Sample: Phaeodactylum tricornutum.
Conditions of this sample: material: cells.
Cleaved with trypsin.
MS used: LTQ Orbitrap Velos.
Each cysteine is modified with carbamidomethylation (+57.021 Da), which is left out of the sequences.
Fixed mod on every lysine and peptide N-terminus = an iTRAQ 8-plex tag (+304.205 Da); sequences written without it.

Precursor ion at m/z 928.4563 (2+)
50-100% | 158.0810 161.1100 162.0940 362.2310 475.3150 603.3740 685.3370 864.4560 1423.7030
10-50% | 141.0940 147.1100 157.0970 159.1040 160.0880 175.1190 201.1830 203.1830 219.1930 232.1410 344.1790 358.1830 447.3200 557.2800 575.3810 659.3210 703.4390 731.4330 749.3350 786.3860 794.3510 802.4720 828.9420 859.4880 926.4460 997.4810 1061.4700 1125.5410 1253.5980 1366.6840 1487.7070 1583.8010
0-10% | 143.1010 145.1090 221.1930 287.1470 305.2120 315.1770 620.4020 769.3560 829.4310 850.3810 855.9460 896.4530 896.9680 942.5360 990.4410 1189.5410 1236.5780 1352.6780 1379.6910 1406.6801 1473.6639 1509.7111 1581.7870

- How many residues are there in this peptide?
  Peptide length = 16 residues.

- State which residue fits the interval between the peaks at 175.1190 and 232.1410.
  The interval measures 57.0220 and matches glycine (G), residue mass 57.0215.

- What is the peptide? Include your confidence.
    GLQQAGM[+15.9949]TGAGNAM[+15.9949]GR (0.99)

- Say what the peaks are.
  175.1190 (y1), 232.1410 (y2), 305.2120 (intact tag), 315.1770 (y3-64), 362.2310 (b1), 447.3200 (a2), 475.3150 (b2), 557.2800 (y6-64), 575.3810 (a3), 603.3740 (b3), 685.3370 (y8-64), 703.4390 (a4), 731.4330 (b4), 749.3350 (y8), 786.3860 (y9-64), 802.4720 (b5), 850.3810 (y9), 859.4880 (b6), 896.4530 (parent-64^2), 990.4410 (y11-64), 1061.4700 (y12-64), 1189.5410 (y13-64), 1406.6801 (b12)